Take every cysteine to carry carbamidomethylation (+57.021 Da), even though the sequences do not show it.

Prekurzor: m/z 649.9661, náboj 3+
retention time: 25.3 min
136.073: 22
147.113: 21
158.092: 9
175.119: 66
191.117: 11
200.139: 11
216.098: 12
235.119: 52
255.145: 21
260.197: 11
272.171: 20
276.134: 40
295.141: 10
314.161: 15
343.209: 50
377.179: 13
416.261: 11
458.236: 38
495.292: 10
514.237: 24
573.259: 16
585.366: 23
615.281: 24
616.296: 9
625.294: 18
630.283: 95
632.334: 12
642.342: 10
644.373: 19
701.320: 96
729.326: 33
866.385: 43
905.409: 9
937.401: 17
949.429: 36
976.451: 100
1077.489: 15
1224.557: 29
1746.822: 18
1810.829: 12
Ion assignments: 175.119 y1+ +R; 377.179 y3+ +SD; 514.237 y4+ +H; 615.281 y5+ +T; 729.326 y6+ +N; 866.385 y7+ +H; 701.320 y11++; 1810.829 y15+; 235.119 b2+ +HP; 158.092 y1-NH3+; 949.429 y8-CH4SO+; 1224.557 y10-CH4SO+; 1746.822 y15-CH4SO+; 314.161 b3-H2O+
Candidate: HPPTNIFQM(ox)HNTHSDR (prob. 0.99)
Modifications: oxidation on M9
Elemental formula: C82H122N28O26S
Backbone bonds with an ion: 9 of 15
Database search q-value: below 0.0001
Observed mass: 1946.876 Da
Order taken from the database: P3-N5, I6-M9, S14-D15

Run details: Source organism: Schistosoma mansoni. The sample: material: male posterior third (back end); time: adult, 45 days after mouse infection; sex: male. Protease: trypsin.